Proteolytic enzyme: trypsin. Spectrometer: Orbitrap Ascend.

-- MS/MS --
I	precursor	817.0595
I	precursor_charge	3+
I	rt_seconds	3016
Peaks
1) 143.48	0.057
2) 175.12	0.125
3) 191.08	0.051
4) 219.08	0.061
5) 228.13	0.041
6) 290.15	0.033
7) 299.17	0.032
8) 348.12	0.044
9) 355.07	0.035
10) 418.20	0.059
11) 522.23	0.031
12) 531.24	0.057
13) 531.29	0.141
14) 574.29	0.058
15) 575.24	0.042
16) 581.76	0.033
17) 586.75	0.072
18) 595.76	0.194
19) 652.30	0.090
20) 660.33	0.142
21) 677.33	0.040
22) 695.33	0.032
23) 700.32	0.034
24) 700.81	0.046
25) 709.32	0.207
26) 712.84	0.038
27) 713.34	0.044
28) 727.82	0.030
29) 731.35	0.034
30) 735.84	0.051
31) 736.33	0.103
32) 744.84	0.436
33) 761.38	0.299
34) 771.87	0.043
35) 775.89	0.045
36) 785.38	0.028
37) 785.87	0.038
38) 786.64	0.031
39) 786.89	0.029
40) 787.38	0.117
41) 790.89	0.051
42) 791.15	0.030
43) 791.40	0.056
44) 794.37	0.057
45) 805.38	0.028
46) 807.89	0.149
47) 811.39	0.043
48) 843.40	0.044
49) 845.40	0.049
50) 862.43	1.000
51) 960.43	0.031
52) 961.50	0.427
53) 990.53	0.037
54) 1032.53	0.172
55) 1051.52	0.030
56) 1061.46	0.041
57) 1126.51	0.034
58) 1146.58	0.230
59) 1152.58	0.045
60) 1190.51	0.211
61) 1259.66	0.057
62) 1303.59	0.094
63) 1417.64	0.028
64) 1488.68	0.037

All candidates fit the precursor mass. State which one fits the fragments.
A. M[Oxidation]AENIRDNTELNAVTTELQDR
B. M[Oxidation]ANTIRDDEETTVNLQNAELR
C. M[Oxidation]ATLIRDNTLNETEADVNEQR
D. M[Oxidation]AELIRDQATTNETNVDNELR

A, namely M[Oxidation]AENIRDNTELNAVTTELQDR.

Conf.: secure, 99%
Fragment annotation:
175.12	y1
191.08	a2
219.08	b2
228.13	internal-NI
290.15	y2
299.17	internal-LNA
348.12	b3
418.20	y3
522.23	b9-H2O²⁺
531.24	b9²⁺
531.29	y4
575.24	b5
586.75	b10-H2O²⁺
595.76	b10²⁺
652.30	b11²⁺
660.33	y5
700.32	b12-H2O²⁺
700.81	b12-NH3²⁺
709.32	b12²⁺
713.34	b6-H2O
731.35	b6
735.84	b13-H2O²⁺
736.33	b13-NH3²⁺
744.84	b13²⁺
761.38	y6
785.38	b14-H2O²⁺
785.87	b14-NH3²⁺
794.37	b14²⁺
811.39	prec-NH3³⁺
845.40	y7-NH3
862.43	y7
960.43	b8
961.50	y8
1032.53	y9
1051.52	y18²⁺
1061.46	b9
1126.51	b10-CH4SO
1146.58	y10
1190.51	b10
1259.66	y11
1303.59	b11
1417.64	b12
1488.68	b13